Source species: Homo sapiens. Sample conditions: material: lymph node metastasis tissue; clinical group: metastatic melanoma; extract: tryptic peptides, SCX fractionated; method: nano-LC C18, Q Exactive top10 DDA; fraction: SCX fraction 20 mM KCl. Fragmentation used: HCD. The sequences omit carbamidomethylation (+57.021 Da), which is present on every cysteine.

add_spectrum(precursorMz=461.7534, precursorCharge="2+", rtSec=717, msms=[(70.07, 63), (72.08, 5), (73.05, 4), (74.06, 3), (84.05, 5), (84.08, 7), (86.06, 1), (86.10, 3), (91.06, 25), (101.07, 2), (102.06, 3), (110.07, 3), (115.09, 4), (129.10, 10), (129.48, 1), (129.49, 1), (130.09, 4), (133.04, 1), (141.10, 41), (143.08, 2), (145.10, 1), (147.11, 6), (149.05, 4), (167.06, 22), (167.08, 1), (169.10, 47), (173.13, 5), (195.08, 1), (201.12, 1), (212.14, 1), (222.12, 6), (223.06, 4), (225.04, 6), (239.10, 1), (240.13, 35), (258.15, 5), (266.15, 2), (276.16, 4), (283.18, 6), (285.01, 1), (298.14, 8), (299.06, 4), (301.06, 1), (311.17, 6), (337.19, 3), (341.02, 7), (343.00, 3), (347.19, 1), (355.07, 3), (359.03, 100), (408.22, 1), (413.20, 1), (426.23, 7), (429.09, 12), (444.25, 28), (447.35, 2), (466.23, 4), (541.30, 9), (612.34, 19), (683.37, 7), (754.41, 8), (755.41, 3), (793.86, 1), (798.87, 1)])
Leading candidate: APAAAPPAEK 99%
Molecular formula: C41H67N11O13
Theoretical neutral mass: 921.4920 Da
Error: +0.3 ppm
Intensity explained: 59%
Bonds covered: 9 of 9
Neutral mass: 921.492 Da
Matched peaks: 70.07 -> P immonium, 84.05 -> E-H2O immonium, 84.08 -> K-NH3 immonium, 102.06 -> E immonium, 115.09 -> internal AA-CO, 129.10 -> y1-H2O, 130.09 -> y1-NH3, 141.10 -> a2, 143.08 -> internal AA, 147.11 -> y1, 169.10 -> b2, 212.14 -> a3, 222.12 -> b3-H2O, 240.13 -> b3, 258.15 -> y2-H2O, 266.15 -> internal APP, 276.16 -> y2, 283.18 -> a4, 298.14 -> internal PAE, 311.17 -> b4, 337.19 -> internal AAPP, 347.19 -> y3, 408.22 -> internal PAAAP, 426.23 -> y9²⁺, 444.25 -> y4, 541.30 -> y5, 612.34 -> y6, 683.37 -> y7, 754.41 -> y8